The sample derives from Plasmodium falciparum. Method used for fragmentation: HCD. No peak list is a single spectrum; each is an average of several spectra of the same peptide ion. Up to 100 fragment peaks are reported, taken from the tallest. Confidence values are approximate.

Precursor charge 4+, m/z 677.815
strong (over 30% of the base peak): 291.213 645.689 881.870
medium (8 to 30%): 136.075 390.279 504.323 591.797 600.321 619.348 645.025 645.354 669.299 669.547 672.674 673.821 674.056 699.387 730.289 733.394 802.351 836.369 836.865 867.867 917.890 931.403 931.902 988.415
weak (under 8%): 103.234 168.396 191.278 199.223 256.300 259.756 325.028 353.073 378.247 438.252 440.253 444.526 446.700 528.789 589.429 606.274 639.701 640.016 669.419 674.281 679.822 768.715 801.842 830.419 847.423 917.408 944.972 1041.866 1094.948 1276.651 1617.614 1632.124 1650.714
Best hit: [iTRAQ4plex]-NLNNVYNMNHEDC[Carbamidomethyl]VNNDNVK[iTRAQ4plex]
Confidence: 99%
PTMs: an iTRAQ 4-plex tag on the N-terminus, carbamidomethylation on C13 and an iTRAQ 4-plex tag on K20
Molecular formula: C105[13C]6H174N34[15N]2O39S2
Monoisotopic mass: 2707.2322 Da
Intensity explained: 41%
Order not shown by the fragments: N1-N4, Y6-H10, E11-D12
Assigned peaks: 291.213 [y(1)+]; 390.279 [y(2)+]; 504.323 [y(3)+]; 619.348 [y(4)+]; 733.394 [y(5)+]; 847.423 [y(6)+]; 600.321 [b(4)+]; 699.387 [b(5)+]; 679.822 [b(10)++]; 801.842 [b(12)++]; 881.870 [b(13)++]; 931.403 [b(14)++]; 988.415 [b(15)++]; 830.419 [y(6)-NH3+]; 136.075 [immonium Y]; 931.902 [b(14)++ isotope]